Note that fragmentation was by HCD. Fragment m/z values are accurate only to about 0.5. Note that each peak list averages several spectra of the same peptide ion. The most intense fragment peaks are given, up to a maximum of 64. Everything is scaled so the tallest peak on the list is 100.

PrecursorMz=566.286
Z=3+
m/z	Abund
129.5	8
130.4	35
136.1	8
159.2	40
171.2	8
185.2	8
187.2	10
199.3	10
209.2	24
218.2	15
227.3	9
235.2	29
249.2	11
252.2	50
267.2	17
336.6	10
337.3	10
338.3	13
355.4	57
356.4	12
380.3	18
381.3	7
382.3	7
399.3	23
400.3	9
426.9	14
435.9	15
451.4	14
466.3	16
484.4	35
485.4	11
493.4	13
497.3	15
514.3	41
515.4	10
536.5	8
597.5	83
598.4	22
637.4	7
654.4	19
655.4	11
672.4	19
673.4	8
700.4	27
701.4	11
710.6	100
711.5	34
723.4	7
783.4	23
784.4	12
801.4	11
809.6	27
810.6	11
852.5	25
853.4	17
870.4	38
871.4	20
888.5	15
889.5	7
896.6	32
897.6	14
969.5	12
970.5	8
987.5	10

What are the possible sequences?
NHFDWTSVLLEHAK, 99%

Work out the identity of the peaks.
imm. W 159.2, y2 218.2, b2-NH3 235.2, b2 252.2, y3-H2O 337.3, y3-NH3 338.3, y3 355.4, y3 M+1 356.4, b3-NH3 382.3, b3 399.3, b7-H2O++ 435.9, y4-H2O 466.3, y4 484.4, y4 M+1 485.4, b4-NH3 497.3, b4 514.3, b4 M+1 515.4, y5 597.5, y5 M+1 598.4, b5 700.4, b5 M+1 701.4, y6 710.6, y6 M+1 711.5, y12++ 723.4, b6 801.4, y7 809.6, y7 M+1 810.6, b7-H2O 870.4, b7-H2O M+1 871.4, b7 888.5, b7 M+1 889.5, y8 896.6, y8 M+1 897.6, b8-H2O 969.5, b8 987.5

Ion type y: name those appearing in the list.
y2, y3, y4, y5, y6, y7, y8 and y12.

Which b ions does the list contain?
b2, b3, b4, b5, b6, b7 and b8.

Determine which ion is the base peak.
For m/z 710.6, the assignment is y6: the last 6 residues (LLEHAK), charge 1+.